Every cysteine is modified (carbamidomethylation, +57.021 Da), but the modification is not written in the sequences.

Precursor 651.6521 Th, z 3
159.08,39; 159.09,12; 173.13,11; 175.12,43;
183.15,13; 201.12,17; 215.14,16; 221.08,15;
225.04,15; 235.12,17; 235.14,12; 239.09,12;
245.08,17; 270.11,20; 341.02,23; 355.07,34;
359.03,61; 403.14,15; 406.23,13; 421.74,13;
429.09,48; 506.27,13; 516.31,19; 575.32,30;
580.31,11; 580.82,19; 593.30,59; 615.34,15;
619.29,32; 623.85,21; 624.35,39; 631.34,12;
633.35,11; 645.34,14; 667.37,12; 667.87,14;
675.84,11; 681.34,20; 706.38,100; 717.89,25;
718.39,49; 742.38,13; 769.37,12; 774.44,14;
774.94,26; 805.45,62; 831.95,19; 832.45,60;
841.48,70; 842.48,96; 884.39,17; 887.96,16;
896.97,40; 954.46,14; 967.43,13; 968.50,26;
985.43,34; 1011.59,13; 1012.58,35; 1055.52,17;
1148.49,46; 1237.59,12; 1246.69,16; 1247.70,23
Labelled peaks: {"159.09": "immonium W", "506.27": "y4", "593.30": "y5", "706.38": "y6", "769.37": "b7", "805.45": "y7", "884.39": "b8", "967.43": "b9-H2O", "968.50": "y8", "985.43": "b9", "1148.49": "b10"}
Ranked matches:
#1 KPGQGWDDTYVLSDMLK (90%)
Mods: none | Calculated mass: 1951.9350 Da | Mass error: -0.3 ppm | Intensity explained: 23% | Bonds covered: 7 of 16 | Species: Cricetulus griseus | Measured neutral mass: 1951.934 Da | Residues whose order the peaks leave open: K1-D7, D14-K17
Likely interfering peptide: GTEDITSPHGIPLDLLDR, charge 3, m/z 650.34; its peaks: b2 159.08, y1 175.12, b4 403.14, y4 516.31, y5 631.34, y7 841.48

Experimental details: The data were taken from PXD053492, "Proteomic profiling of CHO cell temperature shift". Species of origin: Cricetulus griseus. Cells were lysed in RIPA buffer with sonication, then digested with trypsin by semi-automated SP3. Peptides were separated by nano C18 reversed-phase LC with a 150 min gradient and analysed by Orbitrap DDA (top 20 HCD) in positive mode. Sample details: strain: CHO-K1 (monoclonal antibody producing); material: cells; medium: SFM-II; treatment: 37 °C (no shift). The peptides result from digestion with trypsin. Run on Orbitrap Eclipse, fragmented with HCD.